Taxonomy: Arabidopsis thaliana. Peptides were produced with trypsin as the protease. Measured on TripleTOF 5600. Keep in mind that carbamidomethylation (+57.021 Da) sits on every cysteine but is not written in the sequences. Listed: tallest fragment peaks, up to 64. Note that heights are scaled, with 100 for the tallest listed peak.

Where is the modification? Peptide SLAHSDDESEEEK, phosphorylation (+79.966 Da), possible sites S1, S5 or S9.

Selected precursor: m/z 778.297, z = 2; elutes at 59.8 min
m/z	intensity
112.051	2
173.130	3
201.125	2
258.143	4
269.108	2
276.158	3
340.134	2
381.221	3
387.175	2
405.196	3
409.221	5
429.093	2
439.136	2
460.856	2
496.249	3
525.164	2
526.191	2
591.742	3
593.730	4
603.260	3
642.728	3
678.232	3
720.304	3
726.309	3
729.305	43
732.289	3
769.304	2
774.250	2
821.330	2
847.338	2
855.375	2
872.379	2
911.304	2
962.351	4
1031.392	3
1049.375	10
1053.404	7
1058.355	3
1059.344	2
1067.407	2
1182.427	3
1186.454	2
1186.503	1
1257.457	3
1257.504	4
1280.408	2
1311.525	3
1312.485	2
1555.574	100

Agreement with b5 at 496.249 and b7 at 726.309 is found for S9 but not for S5. The ion evidence from b4 at 409.221, b5 at 496.249 and y10^2 at 642.728 matches a modified S9 and not a modification on S1. SLAHSDDES[Phospho]EEEK, with S9 as the site.

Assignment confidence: confident
Identified fragments: a2 at 173.130, b2 at 201.125, y2-18 at 258.143, y2 at 276.158, y3 at 405.196, b4 at 409.221, b5 at 496.249, b11-98^2 at 591.742, y10-98^2 at 593.730, y5-98 at 603.260, y10^2 at 642.728, y11^2 at 678.232, b7 at 726.309, precursor-98^2 at 729.305, y7-98 at 847.338, y8-98 at 962.351, y9-98 at 1049.375, b10-98 at 1053.404, y10-98 at 1186.454, y11-98 at 1257.504, b11 at 1280.408